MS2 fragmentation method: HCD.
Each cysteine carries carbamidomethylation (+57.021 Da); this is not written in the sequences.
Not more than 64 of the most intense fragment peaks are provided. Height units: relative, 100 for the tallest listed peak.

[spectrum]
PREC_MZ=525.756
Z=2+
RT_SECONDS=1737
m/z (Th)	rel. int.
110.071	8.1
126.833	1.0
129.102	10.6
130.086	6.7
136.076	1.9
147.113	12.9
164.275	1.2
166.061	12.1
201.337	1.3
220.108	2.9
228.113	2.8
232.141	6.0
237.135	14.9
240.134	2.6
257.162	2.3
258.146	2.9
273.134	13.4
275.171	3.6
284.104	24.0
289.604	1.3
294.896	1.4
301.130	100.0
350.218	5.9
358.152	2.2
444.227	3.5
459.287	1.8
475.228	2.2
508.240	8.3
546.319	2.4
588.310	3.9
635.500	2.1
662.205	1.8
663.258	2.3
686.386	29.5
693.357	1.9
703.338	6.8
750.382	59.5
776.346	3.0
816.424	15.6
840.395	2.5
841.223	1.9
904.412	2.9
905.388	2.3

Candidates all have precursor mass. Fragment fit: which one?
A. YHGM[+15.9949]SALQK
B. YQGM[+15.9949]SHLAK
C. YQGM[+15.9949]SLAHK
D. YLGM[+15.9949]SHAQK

A, sequence YHGM[+15.9949]SALQK. Matched b and y ions: 12 for A, 3 for B, 3 for C and 5 for D.

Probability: 0.99
Matched peaks:
110.071,immonium H
129.102,y1-H2O
130.086,y1-NH3
136.076,immonium Y
147.113,y1
257.162,y2-H2O
258.146,y2-NH3
273.134,a2
275.171,y2
301.130,b2
358.152,b3
444.227,y8²⁺
459.287,y4
546.319,y5
663.258,b6
686.386,y7-CH4SO
693.357,y6
750.382,y7
776.346,b7
840.395,b8-CH4SO
904.412,b8